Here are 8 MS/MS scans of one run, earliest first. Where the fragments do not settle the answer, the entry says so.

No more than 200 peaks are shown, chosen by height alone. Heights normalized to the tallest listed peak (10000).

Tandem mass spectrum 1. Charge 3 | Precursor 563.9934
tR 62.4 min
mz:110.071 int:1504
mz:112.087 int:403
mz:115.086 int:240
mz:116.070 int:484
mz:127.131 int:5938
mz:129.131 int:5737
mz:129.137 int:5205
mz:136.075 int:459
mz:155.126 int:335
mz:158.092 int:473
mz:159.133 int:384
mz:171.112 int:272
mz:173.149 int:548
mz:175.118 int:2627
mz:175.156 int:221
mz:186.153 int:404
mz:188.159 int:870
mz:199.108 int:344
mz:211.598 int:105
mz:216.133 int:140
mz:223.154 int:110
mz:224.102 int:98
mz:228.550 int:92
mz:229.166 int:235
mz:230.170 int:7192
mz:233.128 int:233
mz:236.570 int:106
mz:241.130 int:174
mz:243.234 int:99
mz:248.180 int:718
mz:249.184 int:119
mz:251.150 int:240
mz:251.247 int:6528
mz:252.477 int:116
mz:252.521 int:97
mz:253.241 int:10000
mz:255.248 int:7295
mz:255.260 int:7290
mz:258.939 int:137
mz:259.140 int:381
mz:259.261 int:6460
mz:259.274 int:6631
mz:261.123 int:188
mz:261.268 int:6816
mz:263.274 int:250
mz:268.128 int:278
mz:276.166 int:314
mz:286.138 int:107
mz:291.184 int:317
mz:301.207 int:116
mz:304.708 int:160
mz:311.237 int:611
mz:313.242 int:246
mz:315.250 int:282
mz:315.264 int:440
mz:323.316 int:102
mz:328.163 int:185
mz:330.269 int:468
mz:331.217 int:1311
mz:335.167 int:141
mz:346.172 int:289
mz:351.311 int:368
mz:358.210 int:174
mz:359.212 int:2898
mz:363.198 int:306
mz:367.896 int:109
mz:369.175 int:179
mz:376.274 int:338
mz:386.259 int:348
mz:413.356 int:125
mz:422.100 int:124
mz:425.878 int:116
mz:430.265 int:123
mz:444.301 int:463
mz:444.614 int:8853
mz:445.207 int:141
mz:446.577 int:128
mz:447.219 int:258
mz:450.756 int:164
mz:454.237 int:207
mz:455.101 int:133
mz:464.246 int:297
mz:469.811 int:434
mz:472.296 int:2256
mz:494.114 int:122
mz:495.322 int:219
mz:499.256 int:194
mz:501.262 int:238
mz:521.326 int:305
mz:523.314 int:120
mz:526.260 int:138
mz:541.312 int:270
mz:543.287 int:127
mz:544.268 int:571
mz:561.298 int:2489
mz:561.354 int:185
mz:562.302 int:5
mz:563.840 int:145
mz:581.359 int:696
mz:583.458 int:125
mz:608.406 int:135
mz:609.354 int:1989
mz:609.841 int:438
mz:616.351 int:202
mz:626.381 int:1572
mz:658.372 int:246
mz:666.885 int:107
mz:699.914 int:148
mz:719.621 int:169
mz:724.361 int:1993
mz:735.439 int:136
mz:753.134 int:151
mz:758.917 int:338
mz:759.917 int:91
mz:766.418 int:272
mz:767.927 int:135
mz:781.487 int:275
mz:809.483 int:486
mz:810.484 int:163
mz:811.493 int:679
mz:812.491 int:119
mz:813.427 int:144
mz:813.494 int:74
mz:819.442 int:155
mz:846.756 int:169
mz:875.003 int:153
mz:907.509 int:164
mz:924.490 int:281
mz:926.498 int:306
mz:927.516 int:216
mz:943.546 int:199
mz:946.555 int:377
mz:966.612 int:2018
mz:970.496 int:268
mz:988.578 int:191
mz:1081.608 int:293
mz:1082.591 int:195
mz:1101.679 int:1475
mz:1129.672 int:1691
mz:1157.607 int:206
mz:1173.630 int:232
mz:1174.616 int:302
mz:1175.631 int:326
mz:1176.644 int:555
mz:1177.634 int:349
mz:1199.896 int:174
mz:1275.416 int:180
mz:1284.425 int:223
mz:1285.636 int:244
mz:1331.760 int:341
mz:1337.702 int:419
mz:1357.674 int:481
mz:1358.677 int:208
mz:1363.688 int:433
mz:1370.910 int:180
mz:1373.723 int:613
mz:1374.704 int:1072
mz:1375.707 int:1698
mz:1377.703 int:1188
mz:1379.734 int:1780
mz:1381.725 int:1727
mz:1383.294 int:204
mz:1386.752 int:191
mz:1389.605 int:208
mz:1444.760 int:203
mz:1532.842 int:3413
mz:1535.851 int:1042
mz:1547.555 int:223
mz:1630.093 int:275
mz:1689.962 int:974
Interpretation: [TMT6plex]-ELHK[TMT6plex]YPTSTR (confident, 99%)
Modifications: a TMT 6/10/11-plex tag on the N-terminus and a TMT 6/10/11-plex tag on K4
Interpreted peaks:
imm. H	110.071
imm. R-NH3	112.087
tag reporter	127.131
tag reporter	129.131
tag reporter	129.137
imm. Y	136.075
y1-NH3	158.092
y1	175.118
intact tag	230.170
y2-NH3	259.140
int. PTS-H2O	268.128
y2	276.166
int. PTS	286.138
a1	331.217
y3-NH3	346.172
b1	359.212
y3	363.198
a2	444.301
y4-NH3	447.219
y4	464.246
b2	472.296
y7++	541.312
y5-H2O	543.287
y5-NH3	544.268
y5	561.298
y5 M+1	562.302
a3	581.359
int. LHK[TMT6plex]	608.406
b3	609.354
y8++	609.841
y6	724.361
b4	966.612
y7	1081.608
a5	1101.679
b5	1129.672
y9	1331.760
prec	1689.962

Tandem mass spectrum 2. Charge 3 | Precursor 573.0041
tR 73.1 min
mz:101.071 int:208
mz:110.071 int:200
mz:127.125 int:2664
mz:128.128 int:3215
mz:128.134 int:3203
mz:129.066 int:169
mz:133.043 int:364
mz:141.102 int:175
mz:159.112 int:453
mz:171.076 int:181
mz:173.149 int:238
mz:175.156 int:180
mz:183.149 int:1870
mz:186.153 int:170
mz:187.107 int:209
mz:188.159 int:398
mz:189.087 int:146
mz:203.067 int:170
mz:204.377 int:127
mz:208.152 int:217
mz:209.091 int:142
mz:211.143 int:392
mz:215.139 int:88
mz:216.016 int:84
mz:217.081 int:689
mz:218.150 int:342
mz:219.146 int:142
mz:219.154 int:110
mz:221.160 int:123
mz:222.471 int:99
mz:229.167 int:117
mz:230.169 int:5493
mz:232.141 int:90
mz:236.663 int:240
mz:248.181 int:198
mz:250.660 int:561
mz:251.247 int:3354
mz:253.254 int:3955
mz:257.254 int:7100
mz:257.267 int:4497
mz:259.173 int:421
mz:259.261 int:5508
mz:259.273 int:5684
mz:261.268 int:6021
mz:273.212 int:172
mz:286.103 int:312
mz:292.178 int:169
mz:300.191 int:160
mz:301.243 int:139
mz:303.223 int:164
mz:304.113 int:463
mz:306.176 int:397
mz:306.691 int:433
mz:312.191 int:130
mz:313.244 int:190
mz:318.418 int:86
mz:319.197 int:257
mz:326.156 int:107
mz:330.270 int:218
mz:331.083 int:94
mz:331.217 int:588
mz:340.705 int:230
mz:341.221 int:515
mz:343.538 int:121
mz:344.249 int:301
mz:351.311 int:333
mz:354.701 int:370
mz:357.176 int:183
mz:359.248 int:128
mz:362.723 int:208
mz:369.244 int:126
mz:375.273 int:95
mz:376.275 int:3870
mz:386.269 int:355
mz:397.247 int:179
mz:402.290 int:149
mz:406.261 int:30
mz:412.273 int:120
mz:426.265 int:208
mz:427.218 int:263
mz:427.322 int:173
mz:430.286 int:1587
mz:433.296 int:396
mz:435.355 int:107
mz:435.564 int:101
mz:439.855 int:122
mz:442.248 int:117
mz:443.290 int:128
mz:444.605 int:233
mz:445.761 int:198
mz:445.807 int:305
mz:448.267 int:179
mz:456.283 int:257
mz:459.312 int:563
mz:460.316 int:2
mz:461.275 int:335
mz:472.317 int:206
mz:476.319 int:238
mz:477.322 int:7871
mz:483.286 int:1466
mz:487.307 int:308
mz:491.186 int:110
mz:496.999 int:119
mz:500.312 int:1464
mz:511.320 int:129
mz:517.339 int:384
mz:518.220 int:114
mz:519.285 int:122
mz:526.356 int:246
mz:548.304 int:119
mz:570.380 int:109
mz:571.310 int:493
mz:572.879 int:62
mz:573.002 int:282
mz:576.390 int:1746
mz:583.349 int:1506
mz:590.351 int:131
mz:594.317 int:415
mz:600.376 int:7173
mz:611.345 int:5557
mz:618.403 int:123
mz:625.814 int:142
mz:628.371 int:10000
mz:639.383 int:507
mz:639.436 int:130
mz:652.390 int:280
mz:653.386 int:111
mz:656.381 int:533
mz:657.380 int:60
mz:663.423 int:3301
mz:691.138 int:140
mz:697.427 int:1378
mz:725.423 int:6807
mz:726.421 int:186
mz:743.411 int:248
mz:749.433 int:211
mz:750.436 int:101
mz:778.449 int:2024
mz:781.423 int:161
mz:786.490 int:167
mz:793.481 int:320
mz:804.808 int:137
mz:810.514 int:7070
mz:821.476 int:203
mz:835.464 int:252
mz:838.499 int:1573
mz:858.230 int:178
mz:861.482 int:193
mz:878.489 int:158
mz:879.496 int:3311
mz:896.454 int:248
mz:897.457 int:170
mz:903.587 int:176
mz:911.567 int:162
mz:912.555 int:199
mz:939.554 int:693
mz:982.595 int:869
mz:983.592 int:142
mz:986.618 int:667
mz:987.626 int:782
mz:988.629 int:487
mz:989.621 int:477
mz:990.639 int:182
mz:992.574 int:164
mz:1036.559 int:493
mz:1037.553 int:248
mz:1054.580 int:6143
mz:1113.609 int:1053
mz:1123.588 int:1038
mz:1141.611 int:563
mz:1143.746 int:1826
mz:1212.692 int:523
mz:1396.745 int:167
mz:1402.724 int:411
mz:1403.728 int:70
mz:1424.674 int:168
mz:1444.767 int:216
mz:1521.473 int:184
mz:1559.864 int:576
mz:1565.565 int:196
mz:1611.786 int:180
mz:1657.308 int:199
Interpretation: [TMT6plex]-RGGQPITDSVTK[TMT6plex] (confident, 99%)
Modifications: a TMT 6/10/11-plex tag on the N-terminus and a TMT 6/10/11-plex tag on K12
Interpreted peaks:
imm. Q	101.071
tag reporter	127.125
tag reporter	128.128
tag reporter	128.134
int. SV-CO	159.112
int. PI-CO	183.149
int. SV	187.107
int. TD-CO	189.087
int. DS	203.067
int. PI	211.143
int. IT	215.139
int. TD	217.081
intact tag	230.169
b3++	250.660
int. TDS-H2O	286.103
int. TDS	304.113
b4-NH3++	306.176
int. PIT	312.191
b5-NH3++	354.701
y1-NH3	359.248
y1	376.275
b1	386.269
b2-NH3	426.265
int. PITD	427.218
b2	443.290
y2-H2O	459.312
y2-H2O M+1	460.316
b7-H2O++	461.275
a3	472.317
y2	477.322
b3-NH3	483.286
b3	500.312
b8-NH3++	519.285
b9++	571.310
prec+++	573.002
y3	576.390
a4	600.376
b4-NH3	611.345
b4	628.371
y4	663.423
a5	697.427
b5	725.423
b5 M+1	726.421
y5	778.449
a6	810.514
b6-NH3	821.476
b6	838.499
y6-H2O	861.482
y6	879.496
b7	939.554
y7	992.574
b8	1054.580
b9	1141.611

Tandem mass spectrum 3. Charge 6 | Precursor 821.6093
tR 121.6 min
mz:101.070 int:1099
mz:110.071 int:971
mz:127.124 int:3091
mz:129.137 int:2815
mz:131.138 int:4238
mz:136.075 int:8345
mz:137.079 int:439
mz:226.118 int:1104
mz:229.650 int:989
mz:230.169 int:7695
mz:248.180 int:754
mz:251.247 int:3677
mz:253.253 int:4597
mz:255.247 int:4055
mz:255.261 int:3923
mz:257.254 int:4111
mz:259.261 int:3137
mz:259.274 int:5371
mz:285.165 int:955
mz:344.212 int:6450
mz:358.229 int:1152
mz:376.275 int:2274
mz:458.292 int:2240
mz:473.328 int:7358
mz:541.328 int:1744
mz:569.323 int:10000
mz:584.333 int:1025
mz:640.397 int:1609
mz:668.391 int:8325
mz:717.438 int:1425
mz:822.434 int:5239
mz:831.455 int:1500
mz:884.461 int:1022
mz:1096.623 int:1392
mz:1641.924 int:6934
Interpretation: [TMT6plex]-NPQVYTNGLQADVHDK[TMT6plex]PDQLEK[TMT6plex]PLTM[Oxidation]QPSLDQM[Oxidation]PK[TMT6plex] (possible, 60%)
Interpreted peaks:
imm. Q	101.070
imm. H	110.071
tag reporter	127.124
tag reporter	129.137
tag reporter	131.138
imm. Y	136.075
imm. Y M+1	137.079
int. PQ	226.118
intact tag	230.169
b1	344.212
y1	376.275
y2	473.328
a3	541.328
b3	569.323
a4	640.397
b4	668.391
b5	831.455
y8-CH4SO	1096.623

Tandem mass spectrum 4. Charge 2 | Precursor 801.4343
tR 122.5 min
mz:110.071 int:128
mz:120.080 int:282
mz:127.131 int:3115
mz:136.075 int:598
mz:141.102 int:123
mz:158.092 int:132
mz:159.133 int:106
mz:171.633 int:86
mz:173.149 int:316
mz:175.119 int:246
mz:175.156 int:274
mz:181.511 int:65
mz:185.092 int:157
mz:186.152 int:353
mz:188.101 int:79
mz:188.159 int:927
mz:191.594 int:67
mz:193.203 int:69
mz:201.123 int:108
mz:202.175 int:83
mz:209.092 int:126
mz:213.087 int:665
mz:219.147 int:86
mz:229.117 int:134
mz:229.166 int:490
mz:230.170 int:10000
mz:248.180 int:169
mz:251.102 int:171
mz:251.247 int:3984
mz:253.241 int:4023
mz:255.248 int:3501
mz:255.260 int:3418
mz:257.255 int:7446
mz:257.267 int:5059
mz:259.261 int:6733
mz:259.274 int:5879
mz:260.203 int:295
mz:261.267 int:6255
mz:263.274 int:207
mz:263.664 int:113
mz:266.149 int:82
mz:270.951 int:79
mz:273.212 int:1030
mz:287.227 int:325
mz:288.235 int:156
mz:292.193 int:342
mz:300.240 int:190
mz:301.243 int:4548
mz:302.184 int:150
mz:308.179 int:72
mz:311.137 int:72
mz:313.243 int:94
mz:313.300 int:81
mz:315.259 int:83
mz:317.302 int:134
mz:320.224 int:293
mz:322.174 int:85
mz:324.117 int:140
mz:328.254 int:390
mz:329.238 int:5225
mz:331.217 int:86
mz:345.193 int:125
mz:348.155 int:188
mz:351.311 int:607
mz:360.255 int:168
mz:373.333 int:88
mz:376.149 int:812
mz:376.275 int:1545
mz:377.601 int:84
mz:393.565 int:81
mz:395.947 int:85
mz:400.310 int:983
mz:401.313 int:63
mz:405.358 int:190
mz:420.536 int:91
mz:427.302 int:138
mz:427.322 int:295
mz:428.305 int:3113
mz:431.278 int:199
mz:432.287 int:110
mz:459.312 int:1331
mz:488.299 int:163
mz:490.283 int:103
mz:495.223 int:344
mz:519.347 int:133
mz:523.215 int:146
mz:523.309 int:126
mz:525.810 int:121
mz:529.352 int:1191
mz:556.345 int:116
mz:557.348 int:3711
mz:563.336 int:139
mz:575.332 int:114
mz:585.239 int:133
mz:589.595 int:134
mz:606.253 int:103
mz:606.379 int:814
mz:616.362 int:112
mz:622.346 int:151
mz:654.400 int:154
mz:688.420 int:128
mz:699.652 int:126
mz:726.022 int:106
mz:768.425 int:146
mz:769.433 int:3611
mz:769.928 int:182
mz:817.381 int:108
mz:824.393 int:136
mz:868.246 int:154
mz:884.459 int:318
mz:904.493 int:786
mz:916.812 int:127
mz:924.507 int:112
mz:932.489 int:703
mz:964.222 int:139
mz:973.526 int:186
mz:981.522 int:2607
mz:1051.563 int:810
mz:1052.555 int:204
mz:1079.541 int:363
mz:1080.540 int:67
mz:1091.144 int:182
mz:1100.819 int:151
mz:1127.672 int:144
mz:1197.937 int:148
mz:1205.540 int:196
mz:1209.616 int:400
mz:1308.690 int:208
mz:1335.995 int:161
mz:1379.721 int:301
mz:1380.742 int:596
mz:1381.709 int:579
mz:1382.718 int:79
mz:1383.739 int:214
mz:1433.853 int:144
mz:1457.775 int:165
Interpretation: [TMT6plex]-VVEPDYFM[Oxidation]K[TMT6plex] (confident, 99%)
Modifications: a TMT 6/10/11-plex tag on the N-terminus, oxidation on M8 and a TMT 6/10/11-plex tag on K9
Interpreted peaks:
imm. F	120.080
tag reporter	127.131
imm. Y	136.075
intact tag	230.170
a1	301.243
b1	329.238
int. PDY	376.149
y1	376.275
a2	400.310
a2 M+1	401.313
b2	428.305
y2-CH4SO	459.312
int. PDYF	523.215
y2	523.309
a3	529.352
b3	557.348
y3-CH4SO	606.379
b4	654.400
b5	769.433
a6	904.493
b6	932.489
y6-CH4SO	981.522

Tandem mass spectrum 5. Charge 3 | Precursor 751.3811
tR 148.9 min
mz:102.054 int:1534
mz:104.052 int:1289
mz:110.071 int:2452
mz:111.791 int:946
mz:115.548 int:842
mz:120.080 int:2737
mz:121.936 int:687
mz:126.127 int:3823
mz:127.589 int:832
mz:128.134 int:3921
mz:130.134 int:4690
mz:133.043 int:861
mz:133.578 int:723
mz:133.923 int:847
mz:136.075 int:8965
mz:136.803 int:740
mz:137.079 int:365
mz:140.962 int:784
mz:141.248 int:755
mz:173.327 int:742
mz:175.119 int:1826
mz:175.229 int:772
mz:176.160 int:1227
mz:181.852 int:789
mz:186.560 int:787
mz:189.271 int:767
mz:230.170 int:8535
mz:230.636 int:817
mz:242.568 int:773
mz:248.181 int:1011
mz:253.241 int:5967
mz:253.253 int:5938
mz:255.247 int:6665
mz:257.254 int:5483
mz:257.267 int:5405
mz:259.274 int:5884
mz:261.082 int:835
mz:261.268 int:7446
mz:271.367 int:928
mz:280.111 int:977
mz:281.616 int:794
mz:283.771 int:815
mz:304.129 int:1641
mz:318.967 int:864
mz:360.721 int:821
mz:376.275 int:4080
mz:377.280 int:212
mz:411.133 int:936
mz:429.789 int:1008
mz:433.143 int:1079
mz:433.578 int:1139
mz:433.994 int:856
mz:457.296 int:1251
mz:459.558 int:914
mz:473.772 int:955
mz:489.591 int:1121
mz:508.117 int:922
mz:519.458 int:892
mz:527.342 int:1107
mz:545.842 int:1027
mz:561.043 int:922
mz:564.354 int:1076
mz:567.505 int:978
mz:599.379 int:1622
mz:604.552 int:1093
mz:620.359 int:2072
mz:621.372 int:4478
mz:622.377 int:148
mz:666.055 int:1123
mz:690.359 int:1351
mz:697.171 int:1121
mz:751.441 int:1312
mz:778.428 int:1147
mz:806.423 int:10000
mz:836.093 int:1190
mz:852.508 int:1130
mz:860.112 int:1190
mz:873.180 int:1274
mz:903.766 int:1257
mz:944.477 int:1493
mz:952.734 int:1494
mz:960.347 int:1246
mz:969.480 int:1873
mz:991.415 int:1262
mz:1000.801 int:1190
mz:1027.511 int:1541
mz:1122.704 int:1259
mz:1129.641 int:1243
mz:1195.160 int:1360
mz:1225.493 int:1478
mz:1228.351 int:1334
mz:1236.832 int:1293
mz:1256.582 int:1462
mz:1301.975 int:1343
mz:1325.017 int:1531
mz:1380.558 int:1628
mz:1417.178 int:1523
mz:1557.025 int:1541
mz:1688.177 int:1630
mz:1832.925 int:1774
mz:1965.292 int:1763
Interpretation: [TMT6plex]-LNYGEYGTELMMGSTK[TMT6plex] (confident, 99%)
Modifications: a TMT 6/10/11-plex tag on the N-terminus and a TMT 6/10/11-plex tag on K16
Interpreted peaks:
imm. E	102.054
imm. M	104.052
tag reporter	126.127
tag reporter	128.134
tag reporter	130.134
imm. Y	136.075
imm. Y M+1	137.079
intact tag	230.170
y1	376.275
y1 M+1	377.280
b2	457.296
y3	564.354
b3	620.359
y4	621.372
y4 M+1	622.377
a5	778.428
b5	806.423
b6	969.480

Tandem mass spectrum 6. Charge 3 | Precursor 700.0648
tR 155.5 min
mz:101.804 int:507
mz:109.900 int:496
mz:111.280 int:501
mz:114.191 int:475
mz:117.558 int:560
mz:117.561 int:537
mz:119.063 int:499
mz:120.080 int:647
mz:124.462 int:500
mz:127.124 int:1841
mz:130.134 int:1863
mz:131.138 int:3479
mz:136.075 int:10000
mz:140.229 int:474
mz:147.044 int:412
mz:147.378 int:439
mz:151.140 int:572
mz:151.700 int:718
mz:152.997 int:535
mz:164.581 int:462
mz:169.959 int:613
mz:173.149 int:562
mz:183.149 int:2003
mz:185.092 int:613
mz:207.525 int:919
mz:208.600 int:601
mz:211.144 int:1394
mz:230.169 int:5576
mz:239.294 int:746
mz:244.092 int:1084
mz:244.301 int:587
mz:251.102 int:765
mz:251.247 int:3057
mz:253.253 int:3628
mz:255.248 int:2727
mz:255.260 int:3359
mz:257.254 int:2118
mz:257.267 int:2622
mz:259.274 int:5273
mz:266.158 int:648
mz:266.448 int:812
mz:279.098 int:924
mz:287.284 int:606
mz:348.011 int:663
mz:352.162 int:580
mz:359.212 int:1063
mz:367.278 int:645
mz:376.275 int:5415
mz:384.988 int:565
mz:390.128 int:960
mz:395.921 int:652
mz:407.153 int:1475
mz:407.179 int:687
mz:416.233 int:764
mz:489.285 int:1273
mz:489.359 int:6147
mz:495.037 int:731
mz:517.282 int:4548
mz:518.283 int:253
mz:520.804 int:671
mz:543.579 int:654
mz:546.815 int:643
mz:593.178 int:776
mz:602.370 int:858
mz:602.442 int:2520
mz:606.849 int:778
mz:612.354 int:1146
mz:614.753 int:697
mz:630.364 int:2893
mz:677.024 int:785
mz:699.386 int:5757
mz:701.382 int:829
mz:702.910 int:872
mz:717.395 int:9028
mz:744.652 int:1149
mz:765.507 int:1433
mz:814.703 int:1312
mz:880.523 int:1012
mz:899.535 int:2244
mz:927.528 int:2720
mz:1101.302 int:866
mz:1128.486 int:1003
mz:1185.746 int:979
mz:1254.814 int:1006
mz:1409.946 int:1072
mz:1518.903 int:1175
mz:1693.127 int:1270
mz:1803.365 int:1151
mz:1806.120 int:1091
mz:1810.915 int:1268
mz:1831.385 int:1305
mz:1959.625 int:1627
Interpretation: [TMT6plex]-EGTISPLYQDYLLK[TMT6plex] (confident, 99%)
Modifications: a TMT 6/10/11-plex tag on the N-terminus and a TMT 6/10/11-plex tag on K14
Interpreted peaks:
tag reporter	127.124
tag reporter	130.134
tag reporter	131.138
imm. Y	136.075
intact tag	230.169
b1	359.212
y1	376.275
int. YQD	407.153
b2	416.233
a3	489.285
y2	489.359
b3	517.282
b3 M+1	518.283
a4	602.370
y3	602.442
b4-H2O	612.354
b4	630.364
b5	717.395
y4	765.507
a7	899.535
b7	927.528

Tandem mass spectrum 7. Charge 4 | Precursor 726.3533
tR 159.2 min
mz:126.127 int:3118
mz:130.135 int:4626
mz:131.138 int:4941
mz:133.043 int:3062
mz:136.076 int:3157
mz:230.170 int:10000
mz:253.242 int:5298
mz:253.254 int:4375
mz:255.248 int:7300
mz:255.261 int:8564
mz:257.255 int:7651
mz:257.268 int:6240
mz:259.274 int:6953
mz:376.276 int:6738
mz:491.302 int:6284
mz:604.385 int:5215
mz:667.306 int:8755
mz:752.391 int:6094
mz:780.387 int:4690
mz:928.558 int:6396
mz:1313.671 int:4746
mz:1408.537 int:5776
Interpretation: [TMT6plex]-YC[Carbamidomethyl]NLC[Carbamidomethyl]SAVC[Carbamidomethyl]DTIC[Carbamidomethyl]QPGGILDK[TMT6plex] (probable, 90%)
Modifications: a TMT 6/10/11-plex tag on the N-terminus, carbamidomethylation on C2, carbamidomethylation on C5, carbamidomethylation on C9, carbamidomethylation on C13 and a TMT 6/10/11-plex tag on K21
Interpreted peaks:
tag reporter	126.127
tag reporter	130.135
tag reporter	131.138
imm. C(cam)	133.043
imm. Y	136.076
intact tag	230.170
y1	376.276
y2	491.302
y3	604.385
b3	667.306
a4	752.391
b4	780.387
y7	928.558

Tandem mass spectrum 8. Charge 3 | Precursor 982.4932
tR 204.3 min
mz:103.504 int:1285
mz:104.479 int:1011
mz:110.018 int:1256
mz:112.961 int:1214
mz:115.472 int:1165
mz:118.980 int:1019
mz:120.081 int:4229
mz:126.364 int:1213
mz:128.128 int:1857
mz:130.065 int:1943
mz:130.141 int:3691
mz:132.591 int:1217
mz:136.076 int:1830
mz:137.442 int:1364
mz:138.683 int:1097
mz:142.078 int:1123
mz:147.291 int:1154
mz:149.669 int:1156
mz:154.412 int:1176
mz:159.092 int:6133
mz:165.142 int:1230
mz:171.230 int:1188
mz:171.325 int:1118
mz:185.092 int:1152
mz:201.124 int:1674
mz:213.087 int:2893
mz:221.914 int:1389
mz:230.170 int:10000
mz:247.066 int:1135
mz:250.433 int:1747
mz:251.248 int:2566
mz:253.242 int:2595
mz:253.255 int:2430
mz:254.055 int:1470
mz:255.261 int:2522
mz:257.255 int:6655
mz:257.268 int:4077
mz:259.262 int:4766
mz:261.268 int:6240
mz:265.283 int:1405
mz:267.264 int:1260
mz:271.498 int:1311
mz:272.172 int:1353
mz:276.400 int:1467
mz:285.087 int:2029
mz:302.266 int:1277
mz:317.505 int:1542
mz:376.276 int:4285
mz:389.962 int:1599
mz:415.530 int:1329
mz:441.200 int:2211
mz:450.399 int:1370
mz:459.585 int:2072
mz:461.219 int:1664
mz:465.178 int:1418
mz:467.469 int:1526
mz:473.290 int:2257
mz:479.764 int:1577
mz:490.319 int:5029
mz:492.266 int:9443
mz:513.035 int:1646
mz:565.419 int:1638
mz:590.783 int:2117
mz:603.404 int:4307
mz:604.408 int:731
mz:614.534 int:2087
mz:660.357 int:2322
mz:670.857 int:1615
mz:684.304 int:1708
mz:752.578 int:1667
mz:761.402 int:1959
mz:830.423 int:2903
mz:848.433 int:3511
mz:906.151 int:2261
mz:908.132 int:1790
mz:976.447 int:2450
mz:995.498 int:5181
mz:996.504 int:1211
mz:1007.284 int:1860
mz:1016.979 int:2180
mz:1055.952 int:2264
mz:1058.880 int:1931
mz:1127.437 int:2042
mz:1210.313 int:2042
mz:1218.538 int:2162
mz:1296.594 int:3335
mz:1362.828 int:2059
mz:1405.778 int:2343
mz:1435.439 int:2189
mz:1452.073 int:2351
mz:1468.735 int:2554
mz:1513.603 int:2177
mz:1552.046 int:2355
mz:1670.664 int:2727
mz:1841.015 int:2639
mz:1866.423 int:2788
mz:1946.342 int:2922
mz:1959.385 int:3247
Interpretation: [TMT6plex]-FDPATSFWDISNPDLDEYLNK[TMT6plex] (probable, 90%)
Modifications: a TMT 6/10/11-plex tag on the N-terminus and a TMT 6/10/11-plex tag on K21
Interpreted peaks:
imm. F	120.081
tag reporter	128.128
tag reporter	130.141
imm. Y	136.076
imm. W	159.092
intact tag	230.170
y1	376.276
int. PDLD	441.200
y2-NH3	473.290
y2	490.319
b2	492.266
y3	603.404
y3 M+1	604.408
b4	660.357
b5	761.402
b6-H2O	830.423
b6	848.433
b7	995.498
b7 M+1	996.504
b9	1296.594

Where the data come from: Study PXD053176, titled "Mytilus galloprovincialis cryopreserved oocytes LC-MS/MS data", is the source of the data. Sample origin: Mytilus galloprovincialis. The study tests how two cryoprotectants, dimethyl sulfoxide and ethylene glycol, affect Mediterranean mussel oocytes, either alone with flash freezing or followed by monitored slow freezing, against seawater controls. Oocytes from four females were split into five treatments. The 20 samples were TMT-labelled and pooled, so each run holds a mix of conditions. Protein extraction, acetone precipitation, TCEP reduction, iodoacetamide alkylation, trypsin digestion, TMT10plex labelling, multiplexing and pre-fractionation into 8 fractions; LC-ESI-MS/MS on an LTQ Orbitrap Elite. Recorded for this sample: material: oocytes; multiplexed conditions: seawater control, DMSO 1.5 M, ethylene glycol 1.5 M, each cryoprotectant with flash freezing or monitored slow freezing; fraction: 5. Proteolytic enzyme: trypsin. The instrument was LTQ Orbitrap Elite.